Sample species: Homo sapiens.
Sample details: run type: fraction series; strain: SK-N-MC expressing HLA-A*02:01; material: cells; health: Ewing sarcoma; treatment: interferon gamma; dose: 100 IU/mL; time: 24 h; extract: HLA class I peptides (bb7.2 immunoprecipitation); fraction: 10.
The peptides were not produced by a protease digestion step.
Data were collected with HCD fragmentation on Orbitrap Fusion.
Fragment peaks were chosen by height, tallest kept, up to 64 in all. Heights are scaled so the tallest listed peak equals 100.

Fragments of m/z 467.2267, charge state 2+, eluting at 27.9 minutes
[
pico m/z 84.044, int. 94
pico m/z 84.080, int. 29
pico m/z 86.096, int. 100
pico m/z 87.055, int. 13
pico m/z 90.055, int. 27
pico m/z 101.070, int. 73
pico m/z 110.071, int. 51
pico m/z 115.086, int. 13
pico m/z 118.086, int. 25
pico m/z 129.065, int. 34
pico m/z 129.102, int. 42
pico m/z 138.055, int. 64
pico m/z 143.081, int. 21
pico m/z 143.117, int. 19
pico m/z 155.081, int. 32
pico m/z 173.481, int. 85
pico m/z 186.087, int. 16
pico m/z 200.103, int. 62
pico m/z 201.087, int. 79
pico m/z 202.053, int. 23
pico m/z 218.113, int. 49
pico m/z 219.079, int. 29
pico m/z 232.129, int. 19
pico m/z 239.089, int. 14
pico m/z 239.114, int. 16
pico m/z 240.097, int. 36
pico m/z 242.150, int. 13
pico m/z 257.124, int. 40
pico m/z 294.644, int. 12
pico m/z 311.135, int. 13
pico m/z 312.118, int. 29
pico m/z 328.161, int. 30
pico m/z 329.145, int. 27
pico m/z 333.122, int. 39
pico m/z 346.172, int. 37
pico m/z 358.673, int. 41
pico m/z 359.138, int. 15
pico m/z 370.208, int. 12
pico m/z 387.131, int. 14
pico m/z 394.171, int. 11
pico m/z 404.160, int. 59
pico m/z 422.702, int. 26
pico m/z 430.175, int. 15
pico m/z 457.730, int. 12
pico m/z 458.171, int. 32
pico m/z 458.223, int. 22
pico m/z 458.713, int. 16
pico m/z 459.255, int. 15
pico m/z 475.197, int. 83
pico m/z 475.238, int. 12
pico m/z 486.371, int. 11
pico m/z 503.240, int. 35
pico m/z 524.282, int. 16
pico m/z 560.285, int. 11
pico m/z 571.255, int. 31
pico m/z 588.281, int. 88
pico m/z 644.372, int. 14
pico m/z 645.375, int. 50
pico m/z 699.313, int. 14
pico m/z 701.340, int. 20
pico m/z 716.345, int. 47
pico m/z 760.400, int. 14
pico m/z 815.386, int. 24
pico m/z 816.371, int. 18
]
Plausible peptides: {"AM[Oxidation]NAAIQQA": "99%"}
Modified residues: oxidation on M2
Formula: C37H64N12O14S
Monoisotopic mass: 932.4386 Da
Share of listed intensity explained: 57%
Bond coverage: 7 of 8
Source protein: Cytoplasmic 60S subunit biogenesis factor ZNF622 (ZNF622, Q969S3)
Observed mass: 932.439 Da
Fragment ions: 90.06 [y1]; 218.11 [y2]; 346.17 [y3]; 459.26 [y4]; 219.08 [b2]; 333.12 [b3]; 404.16 [b4]; 475.20 [b5]; 588.28 [b6]; 716.35 [b7]; 200.10 [y2-H2O]; 201.09 [y2-NH3]; 328.16 [y3-H2O]; 329.15 [y3-NH3]; 155.08 [b2-CH4SO]; 387.13 [b4-NH3]; 458.17 [b5-NH3]; 524.28 [b6-CH4SO]; 571.26 [b6-NH3]; 699.31 [b7-NH3]; 560.29 [a6]; 458.22 [prec-H2O^2+]; 458.71 [prec-NH3^2+]; 257.12 [int. NAA]; 370.21 [int. IQQ]; 84.04 [immonium Q-NH3]; 86.10 [immonium L/I]; 87.06 [immonium N]; 101.07 [immonium Q]